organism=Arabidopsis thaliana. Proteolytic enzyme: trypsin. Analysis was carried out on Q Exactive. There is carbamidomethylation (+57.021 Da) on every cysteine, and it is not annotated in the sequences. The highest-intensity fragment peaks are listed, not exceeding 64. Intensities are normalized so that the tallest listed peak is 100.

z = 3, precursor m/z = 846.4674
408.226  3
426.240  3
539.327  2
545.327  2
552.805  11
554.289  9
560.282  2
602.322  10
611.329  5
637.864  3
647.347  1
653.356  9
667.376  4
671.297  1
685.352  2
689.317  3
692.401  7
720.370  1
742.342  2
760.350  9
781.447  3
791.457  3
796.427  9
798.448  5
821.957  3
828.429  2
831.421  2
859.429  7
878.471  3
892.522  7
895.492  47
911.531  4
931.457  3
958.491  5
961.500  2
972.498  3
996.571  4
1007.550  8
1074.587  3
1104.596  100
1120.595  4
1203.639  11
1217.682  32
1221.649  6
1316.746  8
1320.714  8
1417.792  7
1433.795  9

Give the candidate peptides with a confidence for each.
NKPVDIEVPQTVLPDTVFEAVVK
P(correct): 99%

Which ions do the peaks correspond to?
{"1104.596": "y10", "895.492": "b8", "1217.682": "y11", "552.805": "y10 2+", "1203.639": "b11-H2O", "602.322": "b11-H2O 2+", "796.427": "b7", "653.356": "internal PVDIEV", "1433.795": "b13", "554.289": "b5", "1316.746": "y12", "1320.714": "b12", "1007.550": "y9", "1417.792": "y13", "892.522": "y8", "692.401": "y6", "1221.649": "b11", "611.329": "b11 2+", "667.376": "b6", "1120.595": "b10", "878.471": "b8-NH3", "689.317": "internal PDTVFE", "821.957": "y15 2+", "791.457": "y7", "545.327": "y5"}